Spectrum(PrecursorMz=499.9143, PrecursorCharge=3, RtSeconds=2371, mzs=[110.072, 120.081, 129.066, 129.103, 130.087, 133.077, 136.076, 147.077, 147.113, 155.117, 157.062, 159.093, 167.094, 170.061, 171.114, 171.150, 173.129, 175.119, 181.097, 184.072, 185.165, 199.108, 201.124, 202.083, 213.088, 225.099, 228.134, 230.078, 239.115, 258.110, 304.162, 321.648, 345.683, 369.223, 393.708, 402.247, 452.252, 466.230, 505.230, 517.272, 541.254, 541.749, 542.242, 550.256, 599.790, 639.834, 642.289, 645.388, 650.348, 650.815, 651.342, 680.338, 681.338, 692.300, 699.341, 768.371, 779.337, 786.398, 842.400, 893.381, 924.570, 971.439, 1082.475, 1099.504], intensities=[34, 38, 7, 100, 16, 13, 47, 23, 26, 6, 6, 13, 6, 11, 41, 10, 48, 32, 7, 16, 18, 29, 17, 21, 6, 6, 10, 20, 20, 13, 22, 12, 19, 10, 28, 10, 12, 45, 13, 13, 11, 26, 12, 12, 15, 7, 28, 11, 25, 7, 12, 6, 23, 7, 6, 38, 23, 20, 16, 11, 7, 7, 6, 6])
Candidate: TPTVQESLHDNEK
Estimated confidence: 0.99
Modified residues: none; Elemental formula: C62H100N18O25; Precursor error: +6.9 ppm; Share of listed intensity explained: 38%; Bonds covered: 9 of 12; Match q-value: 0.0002; Taxon: Nematostella vectensis; Order not shown by the fragments: S7-L8, D10-E12
Identified fragments:
| m/z | ion |
|---|---|
| 147.113 | y1 |
| 505.230 | y4 |
| 642.289 | y5 |
| 321.648 | y5++ |
| 842.400 | y7 |
| 971.439 | y8 |
| 1099.504 | y9 |
| 550.256 | y9++ |
| 599.790 | y10++ |
| 466.230 | y12+++ |
| 199.108 | b2 |
| 129.103 | y1-H2O |
| 130.087 | y1-NH3 |
| 1082.475 | y9-NH3 |
| 541.254 | y9-H2O++ |
| 541.749 | y9-NH3++ |
| 181.097 | b2-H2O |
| 171.114 | a2 |
| 110.072 | imm H |

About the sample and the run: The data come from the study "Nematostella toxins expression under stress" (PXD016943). The material is from Nematostella vectensis. Three female polyps per tube frozen in liquid nitrogen, lysed in 8 M urea/400 mM ammonium bicarbonate, centrifuged, BCA assay; 10 µg protein analysed by LC-MS/MS on Q Exactive Plus, label-free quantification, technical triplicates. Experimental condition: material: whole polyps (3 females pooled); strain: North Carolina population; treatment: control (20 °C, normal conditions). Proteolysis: trypsin. Spectra were acquired by HCD fragmentation.